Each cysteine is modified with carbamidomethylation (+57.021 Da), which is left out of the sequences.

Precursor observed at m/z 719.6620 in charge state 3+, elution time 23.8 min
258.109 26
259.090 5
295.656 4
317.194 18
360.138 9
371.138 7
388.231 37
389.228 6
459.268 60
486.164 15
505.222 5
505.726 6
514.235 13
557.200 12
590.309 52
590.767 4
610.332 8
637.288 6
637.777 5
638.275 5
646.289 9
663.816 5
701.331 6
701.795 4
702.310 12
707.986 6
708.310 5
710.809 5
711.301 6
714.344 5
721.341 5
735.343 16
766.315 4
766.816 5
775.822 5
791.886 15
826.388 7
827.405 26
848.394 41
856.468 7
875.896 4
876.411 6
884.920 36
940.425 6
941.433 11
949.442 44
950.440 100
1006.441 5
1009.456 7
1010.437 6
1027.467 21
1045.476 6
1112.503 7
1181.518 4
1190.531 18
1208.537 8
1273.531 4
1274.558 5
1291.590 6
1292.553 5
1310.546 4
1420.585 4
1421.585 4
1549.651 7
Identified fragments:
  258.11 b2
  295.66 y6^2
  317.19 y3
  360.14 int. TEE
  371.14 b3-H2O
  388.23 y4
  459.27 y5
  486.16 b4-H2O
  514.24 b9-H2O^2
  557.20 b5-H2O
  590.31 y6
  646.29 b11-H2O^2
  710.81 b12-H2O^2
  711.30 b12-NH3^2
  735.34 y13^2
  775.82 b13-NH3^2
  791.89 y14^2
  826.39 b7-H2O
  827.41 y15^2
  848.39 y8
  876.41 y16-NH3^2
  884.92 y16^2
  940.43 b8-H2O
  949.44 y9
  950.44 y17^2
  1027.47 b9-H2O
  1045.48 b9
  1112.50 y10
  1181.52 y11-H2O
  1190.53 b10-H2O
  1208.54 b10
  1292.55 b11-NH3
  1549.65 b13-H2O
Sequence: EQMDALRNSYTEEMAAAAR (99%)
Modifications: none | Formula: C87H141N27O33S2 | Precursor error: +0.7 ppm | Matched intensity: 79% | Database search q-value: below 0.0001 | Protein match: 2-oxoisovalerate dehydrogenase subunit alpha (MXAN_4564, Q1D3P1) | Residues: 296-314 | Species: Myxococcus xanthus

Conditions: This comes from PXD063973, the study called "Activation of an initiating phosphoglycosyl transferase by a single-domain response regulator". The biological source of the sample is Myxococcus xanthus DK 1622. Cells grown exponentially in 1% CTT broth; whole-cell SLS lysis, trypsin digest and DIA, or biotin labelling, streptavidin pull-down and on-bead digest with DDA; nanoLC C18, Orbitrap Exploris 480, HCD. Experimental condition: strain: DK1622 background; material: cells. Peptides were produced with trypsin as the protease. The spectra come from Orbitrap Exploris 480, and fragmentation was by HCD.